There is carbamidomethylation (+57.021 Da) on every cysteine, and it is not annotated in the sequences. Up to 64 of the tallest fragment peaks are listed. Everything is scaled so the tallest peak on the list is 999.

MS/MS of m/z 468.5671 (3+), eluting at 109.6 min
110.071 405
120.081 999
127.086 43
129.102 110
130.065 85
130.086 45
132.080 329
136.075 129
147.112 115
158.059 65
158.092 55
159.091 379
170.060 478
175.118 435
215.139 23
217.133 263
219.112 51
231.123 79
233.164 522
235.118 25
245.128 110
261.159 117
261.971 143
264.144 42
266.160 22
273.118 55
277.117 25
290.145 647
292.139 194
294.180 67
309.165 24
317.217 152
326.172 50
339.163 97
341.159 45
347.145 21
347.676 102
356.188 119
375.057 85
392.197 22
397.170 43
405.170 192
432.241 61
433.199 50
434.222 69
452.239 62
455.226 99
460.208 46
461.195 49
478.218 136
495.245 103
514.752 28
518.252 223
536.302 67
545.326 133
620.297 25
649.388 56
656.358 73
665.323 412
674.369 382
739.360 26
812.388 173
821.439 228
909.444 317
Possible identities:
#1 (carb)-WKHPFFLDDR (confidence 99%)
Formula: C67H90N18O16
Calculated monoisotopic mass: 1402.6782 Da
Backbone bonds with an ion: 7 of 9
Protein: Acid ceramidase (ASAH1, Q13510)
Position in protein: 324-333
Taxon: Homo sapiens
Observed mass: 1402.679 Da
Assigned peaks: 110.071 [imm. H] | 120.081 [imm. F] | 158.092 [y1-NH3] | 159.091 [imm. W] | 175.118 [y1] | 217.133 [internal PF-CO] | 233.164 [internal FL-CO] | 235.118 [internal HP] | 245.128 [internal PF] | 261.159 [internal FL] | 266.160 [internal KH] | 273.118 [y2-NH3] | 290.145 [y2] | 341.159 [b2-NH3] | 392.197 [internal PFF] | 405.170 [y3] | 455.226 [y7++] | 478.218 [b3-NH3] | 495.245 [b3] | 514.752 [y8-H2O++] | 518.252 [y4] | 665.323 [y5] | 739.360 [b5] | 812.388 [y6] | 909.444 [y7]

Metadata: The origin of the sample is Homo sapiens. Conditions of this sample: strain: LoVo. Digestion of the proteins employed trypsin. Fragmentation by HCD.